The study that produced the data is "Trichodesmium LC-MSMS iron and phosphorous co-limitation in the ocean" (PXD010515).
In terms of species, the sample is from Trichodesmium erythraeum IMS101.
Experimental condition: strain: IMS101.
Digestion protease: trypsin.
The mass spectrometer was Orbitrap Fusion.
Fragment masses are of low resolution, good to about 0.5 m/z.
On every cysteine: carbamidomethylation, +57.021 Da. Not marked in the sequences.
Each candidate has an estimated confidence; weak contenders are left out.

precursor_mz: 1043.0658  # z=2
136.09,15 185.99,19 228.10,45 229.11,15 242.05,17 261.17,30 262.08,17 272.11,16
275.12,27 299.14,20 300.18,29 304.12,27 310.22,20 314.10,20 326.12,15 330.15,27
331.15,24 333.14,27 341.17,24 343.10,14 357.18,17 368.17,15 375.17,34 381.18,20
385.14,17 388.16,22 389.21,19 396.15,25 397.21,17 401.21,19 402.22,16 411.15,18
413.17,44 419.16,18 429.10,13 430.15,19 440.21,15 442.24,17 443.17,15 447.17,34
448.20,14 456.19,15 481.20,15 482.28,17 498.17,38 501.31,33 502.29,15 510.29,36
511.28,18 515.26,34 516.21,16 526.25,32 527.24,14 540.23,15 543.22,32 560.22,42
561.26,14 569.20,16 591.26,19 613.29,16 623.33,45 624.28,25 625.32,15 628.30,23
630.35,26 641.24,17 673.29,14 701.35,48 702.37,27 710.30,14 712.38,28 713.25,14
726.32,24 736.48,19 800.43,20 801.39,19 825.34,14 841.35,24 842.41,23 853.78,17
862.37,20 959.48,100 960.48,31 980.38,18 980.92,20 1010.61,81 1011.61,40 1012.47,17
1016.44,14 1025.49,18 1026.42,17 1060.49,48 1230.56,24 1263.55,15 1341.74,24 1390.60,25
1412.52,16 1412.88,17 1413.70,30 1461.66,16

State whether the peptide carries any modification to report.
No modifications to list.

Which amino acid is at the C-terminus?
Lysine [K].

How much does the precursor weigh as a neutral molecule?
Result 2084.117 Da; calc: (m/z − 1.00728) × 2.

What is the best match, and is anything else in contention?
INANFLADTDPLVAEIIQK, 0.99

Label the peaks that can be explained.
275.12 [y2], 388.16 [y3], 501.31 [y4], 630.35 [y5], 701.35 [y6], 800.43 [y7], 1010.61 [y9], 1341.74 [y12], 228.10 [b2], 299.14 [b3], 413.17 [b4], 560.22 [b5], 673.29 [b6], 613.29 [y5-NH3], 396.15 [b4-NH3], 543.22 [b5-NH3], 726.32 [b7-H2O], 841.35 [b8-H2O], 385.14 [a4], 502.29 [y4 isotope], 561.26 [b5 isotope], 702.37 [y6 isotope], 1011.61 [y9 isotope]

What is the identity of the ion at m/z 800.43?
At m/z 800.43: y7, corresponding to the last 7 residues (VAEIIQK), charge 1+.